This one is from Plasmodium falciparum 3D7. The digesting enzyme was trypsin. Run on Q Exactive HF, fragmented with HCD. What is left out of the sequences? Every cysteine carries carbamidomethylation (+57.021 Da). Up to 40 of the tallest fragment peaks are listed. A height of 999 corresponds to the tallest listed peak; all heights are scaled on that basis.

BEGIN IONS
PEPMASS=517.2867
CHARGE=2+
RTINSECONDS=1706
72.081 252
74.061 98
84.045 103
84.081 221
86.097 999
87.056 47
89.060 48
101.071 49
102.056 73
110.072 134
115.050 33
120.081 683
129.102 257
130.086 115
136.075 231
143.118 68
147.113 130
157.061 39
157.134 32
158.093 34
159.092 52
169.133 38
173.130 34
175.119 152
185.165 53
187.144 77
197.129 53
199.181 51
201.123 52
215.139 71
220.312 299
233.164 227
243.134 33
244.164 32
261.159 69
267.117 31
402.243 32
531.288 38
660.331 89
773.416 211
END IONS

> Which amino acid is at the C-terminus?
R = arginine.

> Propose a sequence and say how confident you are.
FLLEENIR (prob. 99%)

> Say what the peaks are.
175.119 [y_1]; 402.243 [y_3]; 531.288 [y_4]; 660.331 [y_5]; 773.416 [y_6]; 261.159 [b_2]; 158.093 [y_1-NH3]; 233.164 [a_2]; 215.139 [int LE-CO]; 243.134 [int LE]; 84.045 [imm(E-H2O)]; 86.097 [imm(L/I)]; 87.056 [imm(N)]; 102.056 [imm(E)]; 120.081 [imm(F)]